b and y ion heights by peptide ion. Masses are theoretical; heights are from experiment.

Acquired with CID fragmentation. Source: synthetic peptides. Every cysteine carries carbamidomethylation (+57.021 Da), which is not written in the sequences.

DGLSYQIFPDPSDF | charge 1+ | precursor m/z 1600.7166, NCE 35
465.198 : 7 <y4>
580.225 : 1 <y5>
664.294 : 2 <b6>
677.278 : 59 <y6>
777.378 : 9 <b7>
824.346 : 100 <y7>
924.446 : 40 <b8>
937.430 : 16 <y8>
1021.499 : 2 <b9>
1065.489 : 12 <y9>
1136.526 : 17 <b10>
1228.552 : 7 <y10>
1315.584 : 5 <y11>
1320.611 : 12 <b12>
1428.668 : 2 <y12>
1435.638 : 13 <b13>
1485.690 : 3 <y13>

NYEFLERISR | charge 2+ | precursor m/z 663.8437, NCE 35
262.151 : 11 <y2>
278.114 : 29 <b2>
375.235 : 35 <y3>
387.235 : 3 <y6++>
407.156 : 43 <b3>
460.769 : 100 <y7++>
476.730 : 3 <b7++>
525.291 : 21 <y8++>
531.336 : 80 <y4>
533.272 : 1 <b8++>
554.225 : 14 <b4>
606.822 : 23 <y9++>
667.309 : 2 <b5>
773.463 : 10 <y6>
796.351 : 11 <b6>
920.531 : 12 <y7>
952.452 : 23 <b7>
1049.574 : 6 <y8>
1065.536 : 15 <b8>
1152.568 : 42 <b9>

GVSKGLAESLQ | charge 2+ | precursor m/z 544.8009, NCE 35
244.129 : 2 <b3>
260.160 : 9 <y2>
347.193 : 27 <y3>
372.224 : 3 <b4>
415.224 : 4 <b9++>
429.246 : 2 <b5>
466.756 : 22 <y9++>
471.766 : 8 <b10++>
476.235 : 23 <y4>
516.290 : 8 <y10++>
613.367 : 33 <b7>
660.356 : 3 <y6>
717.378 : 11 <y7>
742.409 : 67 <b8>
829.441 : 16 <b9>
845.473 : 4 <y8>
932.505 : 13 <y9>
942.525 : 100 <b10>

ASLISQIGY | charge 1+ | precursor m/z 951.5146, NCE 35
352.187 : 4 <y3>
385.245 : 5 <b4>
472.277 : 2 <b5>
480.245 : 6 <y4>
567.277 : 15 <y5>
600.335 : 31 <b6>
680.361 : 6 <y6>
713.419 : 100 <b7>
770.441 : 37 <b8>
793.445 : 5 <y7>
880.477 : 5 <y8>

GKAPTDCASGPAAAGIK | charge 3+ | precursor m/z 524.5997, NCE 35
186.124 : 14 <b2>
257.161 : 5 <b3>
314.195 : 70 <y7++>
317.218 : 7 <y3>
342.706 : 35 <y8++>
354.214 : 2 <b4>
365.663 : 9 <b7++>
386.222 : 29 <y9++>
388.255 : 9 <y4>
401.182 : 34 <b8++>
421.740 : 7 <y10++>
444.698 : 47 <b9++>
455.261 : 11 <b5>
459.293 : 18 <y5>
473.208 : 55 <b10++>
501.755 : 13 <y11++>
530.330 : 11 <y6>
557.253 : 9 <b12++>
559.269 : 3 <y12++>
570.288 : 11 <b6>
592.772 : 6 <b13++>
609.793 : 3 <y13++>
627.382 : 100 <y7>
628.290 : 40 <b14++>
656.801 : 3 <b15++>
658.319 : 23 <y14++>
684.404 : 70 <y8>
693.838 : 32 <y15++>
713.343 : 19 <b16++>
730.319 : 10 <b7>
771.436 : 56 <y9>
801.356 : 22 <b8>
842.473 : 7 <y10>
888.388 : 17 <b9>
945.409 : 16 <b10>

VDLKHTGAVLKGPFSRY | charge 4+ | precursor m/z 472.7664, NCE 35
169.595 : 4 <y2++>
182.081 : 2 <y1>
215.103 : 14 <b2>
286.645 : 2 <y4++>
335.171 : 11 <y5++>
338.182 : 2 <y2>
347.698 : 4 <b6++>
356.206 : 1 <y9+++>
363.682 : 19 <y6++>
376.208 : 3 <b7++>
388.236 : 1 <b11+++>
411.727 : 4 <b8++>
425.214 : 6 <y3>
427.730 : 25 <y7++>
432.575 : 27 <y12+++>
439.594 : 3 <b13+++>
461.261 : 3 <b9++>
478.261 : 7 <y13+++>
484.272 : 10 <y8++>
517.803 : 3 <b10++>
520.960 : 12 <y14+++>
533.806 : 8 <y9++>
558.654 : 100 <y15+++>
569.324 : 15 <y10++>
569.662 : 16 <b16+++>
572.283 : 15 <y4>
581.851 : 5 <b11++>
593.341 : 4 <b5>
596.997 : 63 <y16+++>
597.835 : 49 <y11++>
610.362 : 2 <b12++>
648.359 : 10 <y12++>
669.336 : 6 <y5>
716.888 : 23 <y13++>
726.357 : 19 <y6>
854.452 : 2 <y7>
1034.599 : 2 <b10>

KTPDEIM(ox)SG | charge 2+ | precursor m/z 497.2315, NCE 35
163.071 : 28 <y2>
230.150 : 19 <b2>
310.107 : 28 <y3>
416.199 : 31 <b7++>
423.191 : 25 <y4>
442.230 : 8 <b4>
459.715 : 61 <b8++>
552.233 : 3 <y5>
571.272 : 25 <b5>
667.260 : 6 <y6>
684.356 : 42 <b6>
764.313 : 42 <y7>
831.392 : 100 <b7>

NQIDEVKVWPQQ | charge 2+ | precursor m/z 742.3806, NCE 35
243.109 : 4 <b2>
356.193 : 6 <b3>
372.188 : 54 <y3>
414.217 : 2 <b7++>
471.220 : 2 <b4>
556.790 : 3 <b9++>
558.267 : 26 <y4>
600.262 : 5 <b5>
605.317 : 1 <b10++>
657.336 : 4 <y5>
669.346 : 10 <b11++>
685.359 : 4 <y11++>
699.331 : 14 <b6>
785.430 : 19 <y6>
827.426 : 4 <b7>
884.499 : 7 <y7>
926.494 : 28 <b8>
1013.541 : 4 <y8>
1112.573 : 100 <b9>
1128.568 : 15 <y9>
1209.626 : 2 <b10>
1241.652 : 11 <y10>
1337.685 : 3 <b11>

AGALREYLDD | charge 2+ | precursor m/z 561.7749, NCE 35
200.103 : 2 <b3>
249.072 : 25 <y2>
313.187 : 2 <b4>
362.156 : 7 <y3>
381.201 : 2 <b7++>
437.743 : 6 <b8++>
469.288 : 6 <b5>
495.256 : 100 <b9++>
497.746 : 6 <y8++>
525.219 : 8 <y4>
526.256 : 3 <y9++>
598.331 : 6 <b6>
654.262 : 3 <y5>
761.394 : 27 <b7>
810.363 : 6 <y6>
874.478 : 62 <b8>
923.447 : 2 <y7>
989.505 : 5 <b9>
994.484 : 2 <y8>

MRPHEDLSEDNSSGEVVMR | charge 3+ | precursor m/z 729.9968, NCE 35
261.634 : 1 <b4++>
288.149 : 15 <b2>
306.159 : 14 <y2>
326.155 : 4 <b5++>
383.669 : 27 <b6++>
385.202 : 3 <b3>
405.228 : 30 <y3>
432.716 : 2 <y8++>
440.211 : 29 <b7++>
483.727 : 20 <b8++>
489.737 : 1 <y9++>
504.296 : 33 <y4>
522.261 : 18 <b4>
547.251 : 2 <y10++>
548.248 : 41 <b9++>
605.761 : 88 <b10++>
611.772 : 3 <y11++>
633.339 : 15 <y5>
651.303 : 8 <b5>
655.288 : 7 <y12++>
662.783 : 92 <b11++>
690.360 : 76 <y6>
706.299 : 100 <b12++>
749.815 : 35 <b13++>
766.330 : 14 <b6>
769.344 : 11 <y14++>
777.392 : 90 <y7>
778.326 : 45 <b14++>
833.865 : 20 <y15++>
842.847 : 46 <b15++>
864.424 : 47 <y8>
879.414 : 22 <b7>
892.381 : 47 <b16++>
902.394 : 3 <y16++>
941.915 : 60 <b17++>
950.921 : 49 <y17++>
966.446 : 9 <b8>
978.467 : 33 <y9>
1007.436 : 21 <b18++>
1028.971 : 1 <y18++>
1093.494 : 27 <y10>
1095.489 : 15 <b9>
1210.516 : 9 <b10>
1222.537 : 6 <y11>
1309.569 : 10 <y12>
1324.559 : 2 <b11>
1422.653 : 2 <y13>

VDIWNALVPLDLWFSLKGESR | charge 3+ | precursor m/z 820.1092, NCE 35
262.151 : 2 <y2>
328.187 : 2 <b3>
448.215 : 2 <y4>
514.266 : 5 <b4>
576.310 : 2 <y5>
611.833 : 3 <y10++>
628.309 : 5 <b5>
669.346 : 2 <y11++>
689.394 : 2 <y6>
699.346 : 11 <b6>
725.888 : 1 <y12++>
774.414 : 91 <y13++>
776.426 : 4 <y7>
812.430 : 2 <b7>
823.949 : 3 <y14++>
880.491 : 100 <y15++>
911.499 : 10 <b8>
916.009 : 45 <y16++>
923.495 : 5 <y8>
973.031 : 59 <y17++>
1066.070 : 39 <y18++>
1109.574 : 3 <y9>
1122.612 : 5 <y19++>
1180.126 : 2 <y20++>
1222.658 : 2 <y10>
1547.822 : 1 <y13>

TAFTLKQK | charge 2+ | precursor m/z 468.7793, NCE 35
147.113 : 6 <y1>
173.092 : 14 <b2>
275.171 : 12 <y2>
309.203 : 1 <y5++>
320.160 : 6 <b3>
382.737 : 100 <y6++>
395.727 : 4 <b7++>
403.266 : 13 <y3>
418.255 : 19 <y7++>
421.208 : 4 <b4>
516.350 : 19 <y4>
534.292 : 4 <b5>
617.398 : 35 <y5>
662.387 : 1 <b6>
764.466 : 53 <y6>
790.446 : 23 <b7>

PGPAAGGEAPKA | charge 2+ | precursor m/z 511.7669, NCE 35
155.081 : 3 <b2>
218.150 : 3 <y2>
252.134 : 3 <b3>
315.203 : 14 <y3>
323.171 : 12 <b4>
386.240 : 17 <y4>
394.208 : 23 <b5>
434.730 : 100 <y10++>
451.230 : 5 <b6>
463.241 : 17 <y11++>
467.243 : 29 <b11++>
572.304 : 5 <y6>
629.325 : 37 <y7>
637.294 : 21 <b8>
700.362 : 25 <y8>
708.331 : 30 <b9>
771.400 : 7 <y9>
805.384 : 6 <b10>
868.452 : 15 <y10>
925.474 : 11 <y11>